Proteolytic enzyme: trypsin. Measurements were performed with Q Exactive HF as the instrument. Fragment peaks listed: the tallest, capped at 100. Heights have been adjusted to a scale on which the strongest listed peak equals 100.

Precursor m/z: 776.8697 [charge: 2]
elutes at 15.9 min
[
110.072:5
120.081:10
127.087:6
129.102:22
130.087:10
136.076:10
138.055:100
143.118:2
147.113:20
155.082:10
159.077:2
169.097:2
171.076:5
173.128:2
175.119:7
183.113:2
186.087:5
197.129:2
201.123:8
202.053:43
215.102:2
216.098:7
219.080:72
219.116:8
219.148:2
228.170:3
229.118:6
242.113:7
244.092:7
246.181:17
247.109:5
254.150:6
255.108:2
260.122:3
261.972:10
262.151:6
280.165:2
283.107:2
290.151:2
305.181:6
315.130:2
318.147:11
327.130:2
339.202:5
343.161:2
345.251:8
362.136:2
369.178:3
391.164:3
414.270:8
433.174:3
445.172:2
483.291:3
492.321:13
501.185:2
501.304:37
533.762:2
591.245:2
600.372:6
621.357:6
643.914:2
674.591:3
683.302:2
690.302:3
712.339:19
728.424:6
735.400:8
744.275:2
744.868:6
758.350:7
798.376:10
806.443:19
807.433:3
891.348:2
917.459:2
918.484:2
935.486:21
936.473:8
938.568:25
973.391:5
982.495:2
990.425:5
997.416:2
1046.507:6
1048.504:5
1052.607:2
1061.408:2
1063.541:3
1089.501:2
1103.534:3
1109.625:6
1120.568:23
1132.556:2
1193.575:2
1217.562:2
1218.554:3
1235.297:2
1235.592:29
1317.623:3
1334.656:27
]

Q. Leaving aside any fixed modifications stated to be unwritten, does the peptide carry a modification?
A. Yes, the peptide has oxidation on M2 and deamidation on N4.

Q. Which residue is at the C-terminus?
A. The residue is lysine (K).

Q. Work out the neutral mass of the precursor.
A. Subtract 1.00728 from the m/z and multiply the result by 2: 1551.725 Da.

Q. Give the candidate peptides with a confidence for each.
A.
  AM(+15.99)VN(+0.98)GQEANEFVVK, probability 99%

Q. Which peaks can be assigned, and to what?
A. 120.08 imm F, 129.10 y1-H2O, 130.09 y1-NH3, 147.11 y1, 155.08 b2-CH4SO, 219.08 b2, 228.17 y2-H2O, 246.18 y2, 254.15 b3-CH4SO, 290.15 a3, 315.13 int(GQE), 318.15 b3, 345.25 y3, 362.14 int(M(+15.99)VN(+0.98)), 369.18 b4-CH4SO, 391.16 int(NEF), 433.17 b4, 492.32 y4, 621.36 y5, 683.30 b7-CH4SO, 735.40 y6, 744.87 precursor-CH4SO++, 806.44 y7, 917.46 y8-H2O, 935.49 y8, 997.42 b10-CH4SO, 1046.51 y9-NH3, 1061.41 b10, 1063.54 y9, 1103.53 y10-NH3, 1120.57 y10, 1217.56 y11-H2O, 1218.55 y11-NH3, 1235.59 y11, 1317.62 y12-NH3, 1334.66 y12

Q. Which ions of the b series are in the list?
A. b2, b3, b4 and b10.